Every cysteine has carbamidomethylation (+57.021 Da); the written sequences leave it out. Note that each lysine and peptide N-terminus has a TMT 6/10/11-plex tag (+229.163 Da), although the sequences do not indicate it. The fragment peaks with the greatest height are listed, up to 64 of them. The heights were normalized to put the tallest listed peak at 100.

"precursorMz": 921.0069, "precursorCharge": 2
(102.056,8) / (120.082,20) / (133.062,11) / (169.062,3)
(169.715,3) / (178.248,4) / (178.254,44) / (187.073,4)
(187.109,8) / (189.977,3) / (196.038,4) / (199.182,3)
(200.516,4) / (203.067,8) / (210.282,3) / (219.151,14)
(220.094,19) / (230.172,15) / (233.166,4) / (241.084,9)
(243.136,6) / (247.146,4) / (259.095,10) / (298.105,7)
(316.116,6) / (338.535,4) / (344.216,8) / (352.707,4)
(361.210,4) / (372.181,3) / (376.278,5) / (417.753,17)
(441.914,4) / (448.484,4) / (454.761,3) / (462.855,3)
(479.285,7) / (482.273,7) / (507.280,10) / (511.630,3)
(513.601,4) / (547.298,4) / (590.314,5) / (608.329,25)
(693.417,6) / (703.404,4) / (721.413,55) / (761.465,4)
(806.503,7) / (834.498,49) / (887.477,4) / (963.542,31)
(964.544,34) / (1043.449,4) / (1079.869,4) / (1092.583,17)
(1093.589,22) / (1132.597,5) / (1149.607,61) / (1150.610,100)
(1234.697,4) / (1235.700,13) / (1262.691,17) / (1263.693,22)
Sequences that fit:
#1 NYTLLEEGLIFVSN [99%]
PTMs: only the fixed ones
Formula: C82[13C]4H134N17[15N]O26
Calculated mass: 1839.9821 Da
Backbone bonds with an ion: 11 of 13
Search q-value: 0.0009
Protein match: Putative cell wall binding repeat 2-containing protein (Dhaf_4483, B8FWI6)
Cleavage: one end was not made by the enzyme
Residues the ladder does not order: I10-V12
Peak labels:
mz,ion
133.062,y1
220.094,y2
344.216,b1
507.280,b2
608.329,b3
721.413,b4
834.498,b5
963.542,b6
1092.583,b7
1149.607,b8
1262.691,b9
203.067,y2-NH3
590.314,b3-H2O
703.404,b4-H2O
479.285,a2
693.417,a4
806.503,a5
1234.697,a9
169.062,internal-EG-H2O
187.073,internal-EG
187.109,internal-VS
219.151,internal-FV-CO
241.084,internal-EE-H2O
243.136,internal-LE
247.146,internal-FV
259.095,internal-EE
298.105,internal-EEG-H2O
316.116,internal-EEG
372.181,internal-LEE
102.056,imm. E
120.082,imm. F
230.172,tag ion
964.544,b6 iso1
1093.589,b7 iso1
1263.693,b9 iso1

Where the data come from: Sample from Desulfitobacterium hafniense DCB-2. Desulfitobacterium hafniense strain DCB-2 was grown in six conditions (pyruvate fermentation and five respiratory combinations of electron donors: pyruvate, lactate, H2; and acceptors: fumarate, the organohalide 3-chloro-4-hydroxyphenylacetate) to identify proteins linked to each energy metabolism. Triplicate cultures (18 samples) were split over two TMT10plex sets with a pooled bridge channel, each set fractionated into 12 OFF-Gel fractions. Recorded for this sample: strain: DCB-2; material: cells; extract: OFF-Gel peptide fraction; fraction: 01. The protein sample was treated with trypsin for digestion. Spectra were recorded on Orbitrap Fusion Lumos using HCD fragmentation.